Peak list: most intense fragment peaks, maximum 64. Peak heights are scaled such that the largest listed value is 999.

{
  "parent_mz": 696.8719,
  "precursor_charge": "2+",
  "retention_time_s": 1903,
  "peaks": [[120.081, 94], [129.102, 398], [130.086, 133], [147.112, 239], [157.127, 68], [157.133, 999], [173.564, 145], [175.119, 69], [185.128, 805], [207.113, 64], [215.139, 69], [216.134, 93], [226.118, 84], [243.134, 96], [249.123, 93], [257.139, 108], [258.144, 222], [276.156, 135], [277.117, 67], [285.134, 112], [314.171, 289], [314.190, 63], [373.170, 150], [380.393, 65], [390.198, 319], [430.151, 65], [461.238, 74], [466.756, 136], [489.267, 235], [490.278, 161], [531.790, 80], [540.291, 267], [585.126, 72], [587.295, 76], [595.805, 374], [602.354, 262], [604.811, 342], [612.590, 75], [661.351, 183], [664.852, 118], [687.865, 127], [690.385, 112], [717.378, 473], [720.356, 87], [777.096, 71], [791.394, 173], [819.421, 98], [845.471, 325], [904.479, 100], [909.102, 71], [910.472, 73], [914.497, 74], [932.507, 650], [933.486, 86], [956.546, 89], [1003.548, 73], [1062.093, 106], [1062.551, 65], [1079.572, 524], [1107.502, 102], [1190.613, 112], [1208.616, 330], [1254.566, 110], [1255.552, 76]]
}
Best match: ALEFSKDIVNEK
Reliability: secure
Modified residues: none; Theoretical neutral mass: 1391.7296 Da; Precursor mass error: -0.3 ppm; Intensity explained: 78%; Observed mass: 1391.729 Da
Interpreted peaks: 147.11: y1, 276.16: y2, 390.20: y3, 489.27: y4, 602.35: y5, 717.38: y6, 845.47: y7, 932.51: y8, 466.76: y8++, 1079.57: y9, 540.29: y9++, 1208.62: y10, 604.81: y10++, 661.35: y11++, 185.13: b2, 314.17: b3, 461.24: b4, 791.39: b7, 904.48: b8, 1003.55: b9, 129.10: y1-H2O, 130.09: y1-NH3, 258.14: y2-H2O, 373.17: y3-NH3, 914.50: y8-H2O, 1062.55: y9-NH3, 1190.61: y10-H2O, 595.81: y10-H2O++, 157.13: a2, 687.87: precursor-H2O++, 215.14: int LE-CO, 216.13: int SK, 243.13: int LE, 249.12: int EF-CO, 277.12: int EF, 120.08: immonium F

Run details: The protease here was trypsin. Analysis was carried out on Orbitrap Fusion.